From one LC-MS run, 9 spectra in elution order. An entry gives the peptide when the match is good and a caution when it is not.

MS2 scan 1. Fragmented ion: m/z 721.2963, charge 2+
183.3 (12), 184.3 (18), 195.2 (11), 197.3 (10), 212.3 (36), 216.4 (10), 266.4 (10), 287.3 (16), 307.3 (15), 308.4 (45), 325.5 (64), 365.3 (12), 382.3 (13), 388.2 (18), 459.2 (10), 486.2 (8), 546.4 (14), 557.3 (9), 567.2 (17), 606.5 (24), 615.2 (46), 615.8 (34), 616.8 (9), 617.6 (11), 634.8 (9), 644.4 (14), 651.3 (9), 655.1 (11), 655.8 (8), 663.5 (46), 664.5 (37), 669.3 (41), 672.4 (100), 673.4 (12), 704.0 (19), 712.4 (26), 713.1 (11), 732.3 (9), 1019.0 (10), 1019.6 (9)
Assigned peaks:
y4+ 486.2
y5+ 557.3
y6+ 644.4
y12++ 615.8
b2+ 212.3
b3+ 325.5
b4+ 382.3
y2-H3PO4+ 216.4
y3-H3PO4+ 287.3
y4-H3PO4+ 388.2
y5-H3PO4+ 459.2
y6-H3PO4+ 546.4
y7-H3PO4+ 617.6
y8-H3PO4+ 732.3
y11-H3PO4+ 1019.6
b2-NH3+ 195.2
b3-H2O+ 307.3
b3-NH3+ 308.4
b4-NH3+ 365.3
a2+ 184.3
p-H3PO4++ 672.4
p-H2O++ 712.4
First choice: NPLGDDDASATAS(+79.97)K, 95%

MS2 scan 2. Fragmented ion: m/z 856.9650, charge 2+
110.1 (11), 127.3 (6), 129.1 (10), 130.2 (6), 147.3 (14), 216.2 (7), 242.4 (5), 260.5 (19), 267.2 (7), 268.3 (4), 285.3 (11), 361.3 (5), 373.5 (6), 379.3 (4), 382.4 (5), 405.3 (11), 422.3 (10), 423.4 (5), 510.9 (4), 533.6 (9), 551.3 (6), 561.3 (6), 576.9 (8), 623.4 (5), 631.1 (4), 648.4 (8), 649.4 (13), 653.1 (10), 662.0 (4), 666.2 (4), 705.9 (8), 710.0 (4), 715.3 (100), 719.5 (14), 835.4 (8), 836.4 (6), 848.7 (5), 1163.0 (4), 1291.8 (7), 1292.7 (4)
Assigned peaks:
y1+ 147.3
y2+ 260.5
y3+ 373.5
y5+ 561.3
y7+ 719.5
y12+ 1291.8
y13++ 715.3
b2+ 285.3
b3+ 422.3
b4+ 551.3
b5+ 666.2
b10++ 576.9
y1-H2O+ 129.1
y2-H2O+ 242.4
y13-H2O++ 705.9
b2-H2O+ 267.2
b3-NH3+ 405.3
b5-NH3+ 649.4
b9++ or b4-H2O+ 533.6
imm(H) 110.1
y12+ isotope 1292.7
First choice: IK(+43.01)HEDTNLASSTIIK, 60%; alternatively (+43.01)-IKHEDTNLASSTIIK, 30%
Too few site-determining ions to place the modification firmly.

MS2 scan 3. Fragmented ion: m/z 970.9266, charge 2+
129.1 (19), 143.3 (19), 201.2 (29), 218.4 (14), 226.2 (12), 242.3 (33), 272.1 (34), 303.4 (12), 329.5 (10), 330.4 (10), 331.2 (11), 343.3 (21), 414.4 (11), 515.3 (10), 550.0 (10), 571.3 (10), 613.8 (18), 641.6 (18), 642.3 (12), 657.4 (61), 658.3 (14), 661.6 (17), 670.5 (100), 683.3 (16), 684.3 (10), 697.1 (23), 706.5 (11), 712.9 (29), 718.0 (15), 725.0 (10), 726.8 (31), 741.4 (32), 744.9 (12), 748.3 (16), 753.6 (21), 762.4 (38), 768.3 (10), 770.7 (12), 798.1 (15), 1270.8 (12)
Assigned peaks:
b2+ 242.3
b4+ 414.4
b13++ 670.5
b14++ 726.8
b15++ 762.4
b16++ 798.1
y2-H2O+ 129.1
a5+ 515.3
First choice: LQN(+0.98)GEHEEAGTGDLAAEAAG, 75%

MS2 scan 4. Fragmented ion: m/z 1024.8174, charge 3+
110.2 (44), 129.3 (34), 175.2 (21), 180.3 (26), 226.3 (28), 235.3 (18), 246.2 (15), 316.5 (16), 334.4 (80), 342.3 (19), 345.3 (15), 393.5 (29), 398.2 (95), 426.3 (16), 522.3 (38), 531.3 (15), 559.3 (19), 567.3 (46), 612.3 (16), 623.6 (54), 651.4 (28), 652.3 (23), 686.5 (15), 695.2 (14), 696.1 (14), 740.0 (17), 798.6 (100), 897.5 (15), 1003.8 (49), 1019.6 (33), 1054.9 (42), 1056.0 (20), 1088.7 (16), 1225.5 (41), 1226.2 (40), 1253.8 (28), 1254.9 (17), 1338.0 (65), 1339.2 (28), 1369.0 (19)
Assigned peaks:
y1+ 175.2
y2+ 246.2
y3+ 393.5
y4+ 522.3
y5+ 651.4
y6+ 798.6
y7+ 897.5
y10+ 1253.8
y11+ 1369.0
y18++ 1054.9
y21++ 1225.5
y23++ 1338.0
b3+ 398.2
b5+ 623.6
b9++ 531.3
b10++ 567.3
b19++ 1088.7
imm(H) 110.2
y10+ isotope 1254.9
First choice: LM(+15.99)HPQPEDPAKESVQ(+0.98)DENLVFEEFAR, 65%; alternatively LM(+15.99)HPQPEDPAKESVQDEN(+0.98)LVFEEFAR, 10%; alternatively LM(+15.99)HPQPEDPAKESVQDENLVFEEFAR at M+1, 10%

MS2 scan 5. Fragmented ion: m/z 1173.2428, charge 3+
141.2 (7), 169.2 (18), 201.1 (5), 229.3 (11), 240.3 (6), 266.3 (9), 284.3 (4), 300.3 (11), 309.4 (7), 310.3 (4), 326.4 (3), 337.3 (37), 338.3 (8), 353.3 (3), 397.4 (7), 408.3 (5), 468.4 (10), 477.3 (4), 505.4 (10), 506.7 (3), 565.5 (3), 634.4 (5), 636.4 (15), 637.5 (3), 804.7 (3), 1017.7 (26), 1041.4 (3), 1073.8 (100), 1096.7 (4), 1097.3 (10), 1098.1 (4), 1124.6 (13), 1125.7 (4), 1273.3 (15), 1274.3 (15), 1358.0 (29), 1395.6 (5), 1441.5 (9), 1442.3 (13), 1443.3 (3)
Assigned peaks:
y6+ 634.4
y21++ 1124.6
y24++ 1273.3
y28++ 1441.5
y33+++ 1097.3
b2+ 229.3
b3+ 300.3
b4+ 397.4
b5+ 468.4
b6+ 565.5
b7+ 636.4
b9+ 804.7
b29++ 1442.3
a2+ 201.1
b7+ isotope 637.5
First choice: DLAPAPAPAPAPSLPGNLGDGTLSC(+57.02)RPEC(+57.02)SGELTK at M+1, 35%

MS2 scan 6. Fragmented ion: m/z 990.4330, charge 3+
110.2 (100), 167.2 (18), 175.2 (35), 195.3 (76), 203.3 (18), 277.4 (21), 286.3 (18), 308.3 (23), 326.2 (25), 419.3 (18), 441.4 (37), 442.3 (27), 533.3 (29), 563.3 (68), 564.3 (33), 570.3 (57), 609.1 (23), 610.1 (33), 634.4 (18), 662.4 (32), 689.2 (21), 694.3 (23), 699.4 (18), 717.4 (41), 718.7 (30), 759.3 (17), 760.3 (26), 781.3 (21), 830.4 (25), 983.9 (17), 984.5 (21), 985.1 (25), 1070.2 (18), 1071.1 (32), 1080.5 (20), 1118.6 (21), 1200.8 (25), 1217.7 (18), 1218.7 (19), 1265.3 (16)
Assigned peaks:
y1+ 175.2
y4+ 533.3
y5+ 662.4
y10+ 1217.7
y18++ 1070.2
b2+ 195.3
b3+ 326.2
b4+ 441.4
b5+ 570.3
b6+ 717.4
b7+ 830.4
b10+ 1118.6
b21++ 1218.7
b3-H2O+ 308.3
b6-H2O+ 699.4
a2+ 167.2
b19++ or y9+ 1080.5
p-H2O+++ 984.5
imm(H) 110.2
First choice: HGMDEFISSNPC(+57.02)NFDHASLFEMVQR at M+1, 80%; alternatively HGMDEFISSNPC(+57.02)N(+0.98)FDHASLFEMVQR, 5%

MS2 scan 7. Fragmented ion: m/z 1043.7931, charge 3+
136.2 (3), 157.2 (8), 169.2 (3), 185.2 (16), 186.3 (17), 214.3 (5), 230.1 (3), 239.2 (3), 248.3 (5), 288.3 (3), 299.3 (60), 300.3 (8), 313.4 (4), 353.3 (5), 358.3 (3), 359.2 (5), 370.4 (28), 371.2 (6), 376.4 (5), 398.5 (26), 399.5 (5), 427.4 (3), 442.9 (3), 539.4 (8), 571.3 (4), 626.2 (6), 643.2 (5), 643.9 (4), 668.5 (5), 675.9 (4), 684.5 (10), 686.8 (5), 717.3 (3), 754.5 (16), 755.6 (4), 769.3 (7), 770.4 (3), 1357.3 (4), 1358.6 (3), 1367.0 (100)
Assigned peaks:
y2+ 248.3
y3+ 376.4
y4+ 539.4
y5+ 668.5
y22++ 1367.0
b2+ 185.2
b3+ 299.3
b4+ 398.5
y2-H2O+ 230.1
y3-H2O+ 358.3
a2+ 157.2
a4+ 370.4
imm(Y) 136.2
b4+ isotope 399.5
First choice: IANVPNTEEDEHFC(+57.02)DFVDN(+0.98)LTEYQTK, 40%; alternatively IANVPN(+0.98)TEEDEHFC(+57.02)DFVDNLTEYQTK, 35%
Too few site-determining ions to place the modification firmly.

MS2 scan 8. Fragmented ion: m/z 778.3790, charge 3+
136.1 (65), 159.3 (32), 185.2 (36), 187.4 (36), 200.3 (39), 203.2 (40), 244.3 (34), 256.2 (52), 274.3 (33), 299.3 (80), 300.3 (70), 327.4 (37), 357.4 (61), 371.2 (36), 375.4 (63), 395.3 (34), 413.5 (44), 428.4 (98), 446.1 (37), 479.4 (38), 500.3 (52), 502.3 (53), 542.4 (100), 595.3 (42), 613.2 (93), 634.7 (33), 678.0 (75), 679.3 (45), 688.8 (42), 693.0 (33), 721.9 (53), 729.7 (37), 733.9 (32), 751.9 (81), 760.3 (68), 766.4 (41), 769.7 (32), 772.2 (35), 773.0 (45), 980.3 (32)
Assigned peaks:
y4+ 502.3
y12++ 634.7
y14++ 751.9
y18++ 980.3
b2+ 203.2
b3+ 274.3
b5+ 446.1
imm(W) 159.3
First choice: DSATAQAWFSAIHSN(+0.98)AGDLLTR, 50%; alternatively DSATAQ(+0.98)AWFSAIHSNAGDLLTR, 15%; alternatively DSATAQAWFSAIHSNAGDLLTR at M+1, 10%

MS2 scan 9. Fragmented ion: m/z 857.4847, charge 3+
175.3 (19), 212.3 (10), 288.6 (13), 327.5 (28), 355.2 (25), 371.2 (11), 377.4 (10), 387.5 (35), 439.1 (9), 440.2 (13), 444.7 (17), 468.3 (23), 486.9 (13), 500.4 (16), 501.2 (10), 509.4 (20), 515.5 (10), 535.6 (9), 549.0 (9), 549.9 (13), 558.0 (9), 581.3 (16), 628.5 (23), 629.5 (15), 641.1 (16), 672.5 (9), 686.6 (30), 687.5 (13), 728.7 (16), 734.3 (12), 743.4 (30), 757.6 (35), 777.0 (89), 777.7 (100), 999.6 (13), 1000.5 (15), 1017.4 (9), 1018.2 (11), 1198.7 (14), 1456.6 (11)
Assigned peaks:
y1+ 175.3
y2+ 288.6
y3+ 387.5
y4+ 515.5
y5+ 628.5
y6+ 757.6
y8++ 486.9
y12++ 728.7
y13++ 777.0
b9++ 509.4
b10++ 558.0
b12++ 686.6
b13++ 743.4
b21++ or y10+ 1198.7
First choice: QQLNIHGLLPPC(+57.02)IISQELQVLR at M+1, 85%

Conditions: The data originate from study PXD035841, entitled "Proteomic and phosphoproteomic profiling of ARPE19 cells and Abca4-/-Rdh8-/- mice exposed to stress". Species listed for the study: Homo sapiens and Mus musculus. Recorded for this sample: genotype: Abca4-/-Rdh8-/- double knockout; material: retina. Peptides were generated by digestion with trypsin. Instrument = Orbitrap Fusion Lumos; fragmentation = HCD. Fragment tolerance: 0.5 m/z.